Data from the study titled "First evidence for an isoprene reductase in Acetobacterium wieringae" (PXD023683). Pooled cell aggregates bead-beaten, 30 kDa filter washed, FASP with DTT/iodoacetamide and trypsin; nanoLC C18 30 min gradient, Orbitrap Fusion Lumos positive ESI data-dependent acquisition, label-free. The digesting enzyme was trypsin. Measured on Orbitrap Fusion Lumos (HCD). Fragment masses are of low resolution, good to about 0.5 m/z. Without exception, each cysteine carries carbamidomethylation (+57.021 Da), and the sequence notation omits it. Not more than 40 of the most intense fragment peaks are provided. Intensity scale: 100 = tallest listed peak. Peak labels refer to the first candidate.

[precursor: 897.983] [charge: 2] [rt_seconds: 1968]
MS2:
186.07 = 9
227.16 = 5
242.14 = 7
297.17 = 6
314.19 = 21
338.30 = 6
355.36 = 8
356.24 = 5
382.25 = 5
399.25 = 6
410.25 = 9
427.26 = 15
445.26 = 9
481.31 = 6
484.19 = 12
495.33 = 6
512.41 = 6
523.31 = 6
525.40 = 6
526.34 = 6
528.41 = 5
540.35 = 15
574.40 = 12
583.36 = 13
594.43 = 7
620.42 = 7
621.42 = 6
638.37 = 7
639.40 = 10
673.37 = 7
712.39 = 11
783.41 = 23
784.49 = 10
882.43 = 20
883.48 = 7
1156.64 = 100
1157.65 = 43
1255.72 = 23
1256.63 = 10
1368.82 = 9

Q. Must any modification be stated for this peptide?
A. None to report.

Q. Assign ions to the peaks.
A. 1156.64 (y(10)), 1157.65 (y(10) isotope), 1255.72 (y(11)), 783.41 (y(7)-H2O), 314.19 (b(3)), 540.35 (b(5)), 427.26 (b(4)), 574.40 (y(5)), 639.40 (b(6)), 1256.63 (y(11) isotope), 1368.82 (y(12)), 445.26 (y(4)), 410.25 (b(4)-NH3), 186.07 (b(2)), 673.37 (y(6)), 297.17 (b(3)-NH3), 523.31 (b(5)-NH3), 512.41 (a(5)), 399.25 (a(4))

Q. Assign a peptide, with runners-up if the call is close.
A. GQQLLVPEEQVEAVQK, probability 0.99

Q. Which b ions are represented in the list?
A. b2, b3, b4, b5 and b6.

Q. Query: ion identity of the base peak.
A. The ion y(10) accounts for m/z 1156.64: the last 10 residues (PEEQVEAVQK), charge 1+.

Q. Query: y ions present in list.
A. y4, y5, y6, y10, y11 and y12.